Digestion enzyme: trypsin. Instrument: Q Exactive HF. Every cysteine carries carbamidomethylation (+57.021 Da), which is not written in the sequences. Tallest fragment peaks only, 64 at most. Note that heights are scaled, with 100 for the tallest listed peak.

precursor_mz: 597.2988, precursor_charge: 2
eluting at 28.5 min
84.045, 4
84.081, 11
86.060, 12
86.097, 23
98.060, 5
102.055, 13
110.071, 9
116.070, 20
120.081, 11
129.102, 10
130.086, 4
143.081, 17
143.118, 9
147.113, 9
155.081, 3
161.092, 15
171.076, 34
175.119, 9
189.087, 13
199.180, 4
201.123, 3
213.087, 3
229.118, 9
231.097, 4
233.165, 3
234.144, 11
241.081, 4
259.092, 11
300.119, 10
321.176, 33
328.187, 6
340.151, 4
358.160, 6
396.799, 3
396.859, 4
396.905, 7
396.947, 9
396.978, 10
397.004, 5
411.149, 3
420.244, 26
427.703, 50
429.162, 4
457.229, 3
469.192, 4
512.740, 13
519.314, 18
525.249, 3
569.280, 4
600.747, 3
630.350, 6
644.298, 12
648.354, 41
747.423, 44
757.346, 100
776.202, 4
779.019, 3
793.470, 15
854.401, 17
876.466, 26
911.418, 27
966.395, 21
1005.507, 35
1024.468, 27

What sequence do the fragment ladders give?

The precursor ion at m/z 597.2988 carries charge 2+, so its neutral mass is 1192.583 Da.

We read the y series from the C-terminus, starting from water plus a proton (19.018):
y1 147.113: +128.095 = K
y2 234.144: +87.031 = S
y3 321.176: +87.032 = S
y4 420.244: +99.068 = V
y5 519.314: +99.070 = V
y6 648.354: +129.040 = E
y7 747.423: +99.069 = V
y8 876.466: +129.043 = E
y9 1005.507: +129.041 = E
From the last y ion up to MH+: 188.08 = perhaps S + T (order unknown)

These steps get as far as [188.08 Da]EEVEVVSSK, leaving the gaps open.

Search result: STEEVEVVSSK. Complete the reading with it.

188.08 Da is ST, whose residues add up to 188.080.
The whole peptide comes to 1192.582 Da, against 1192.583 measured.

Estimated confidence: 0.99
Fragment matches:
  84.045 Imm-E-H2O
  84.081 Imm-K-NH3
  102.055 Imm-E
  129.102 y1-H2O
  130.086 y1-NH3
  147.113 y1
  161.092 a2
  171.076 b2-H2O
  189.087 b2
  234.144 y2
  300.119 b3-H2O
  321.176 y3
  328.187 internal VEV
  340.151 internal EEV-H2O
  358.160 internal EEV
  420.244 y4
  429.162 b4-H2O
  457.229 internal EVEV
  519.314 y5
  630.350 y6-H2O
  648.354 y6
  747.423 y7
  876.466 y8
  1005.507 y9